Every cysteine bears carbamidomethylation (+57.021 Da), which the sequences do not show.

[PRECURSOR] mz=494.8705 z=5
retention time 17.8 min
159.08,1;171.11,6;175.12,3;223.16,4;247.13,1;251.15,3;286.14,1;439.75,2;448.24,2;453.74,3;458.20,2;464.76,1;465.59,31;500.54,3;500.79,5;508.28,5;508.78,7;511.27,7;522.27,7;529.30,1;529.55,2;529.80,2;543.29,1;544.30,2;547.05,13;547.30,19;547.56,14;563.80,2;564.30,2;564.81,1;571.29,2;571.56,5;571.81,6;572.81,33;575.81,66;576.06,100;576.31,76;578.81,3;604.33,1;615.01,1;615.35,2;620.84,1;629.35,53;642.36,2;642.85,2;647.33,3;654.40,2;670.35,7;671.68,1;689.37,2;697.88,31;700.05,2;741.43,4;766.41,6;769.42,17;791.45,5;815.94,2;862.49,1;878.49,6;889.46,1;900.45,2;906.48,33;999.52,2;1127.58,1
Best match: GLDADRLVVHHIQVNRAQCLR
Posterior probability: 99%
Molecular formula: C104H176N38O30S
Calculated monoisotopic mass: 2469.3135 Da
Share of listed intensity explained: 32%
Backbone bonds with an ion: 12 of 20
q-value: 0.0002
Protein match: Large ribosomal subunit protein uL22 (RpL17, Q9W3W8)
Residues: 106-126
Organism: Drosophila melanogaster
Neutral mass: 2469.316 Da
Order not shown by the fragments: G1-L2, A4-R6, L7-V8, V14-R16, A17-Q18, C19-L20
Fragment annotation:
159.08,1 (none);171.11,6 (b2);175.12,3 (y1);223.16,4 (none);247.13,1 (none);251.15,3 (none);286.14,1 (b3);439.75,2 (none);448.24,2 (y3);453.74,3 (none);458.20,2 (int DADR);464.76,1 (none);465.59,31 (y11^3);500.54,3 (none);500.79,5 (none);508.28,5 (none);508.78,7 (y8^2);511.27,7 (y12^3);522.27,7 (none);529.30,1 (none);529.55,2 (none);529.80,2 (b10-H2O^2);543.29,1 (none);544.30,2 (y13^3);547.05,13 (none);547.30,19 (none);547.56,14 (none);563.80,2 (none);564.30,2 (y9-NH3^2);564.81,1 (none);571.29,2 (none);571.56,5 (none);571.81,6 (none);572.81,33 (y9^2);575.81,66 (none);576.06,100 (none);576.31,76 (none);578.81,3 (none);604.33,1 (none);615.01,1 (y15^3);615.35,2 (y15^3 M+1);620.84,1 (y10-NH3^2);629.35,53 (y10^2);642.36,2 (none);642.85,2 (none);647.33,3 (y5);654.40,2 (none);670.35,7 (none);671.68,1 (none);689.37,2 (y11-NH3^2);697.88,31 (y11^2);700.05,2 (none);741.43,4 (none);766.41,6 (y12^2);769.42,17 (none);791.45,5 (none);815.94,2 (y13^2);862.49,1 (none);878.49,6 (none);889.46,1 (none);900.45,2 (y7-NH3);906.48,33 (none);999.52,2 (y8-NH3);1127.58,1 (y9-NH3)

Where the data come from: Taxonomy: Drosophila melanogaster. Sample conditions: material: ovary; genotype: transgenic Zucchini-TurboID; treatment: bait: Zucchini-TurboID; extract: streptavidin-enriched biotinylated peptides. The peptides come from proteins digested with trypsin. Mass spectrometer Orbitrap Eclipse, fragmentation HCD.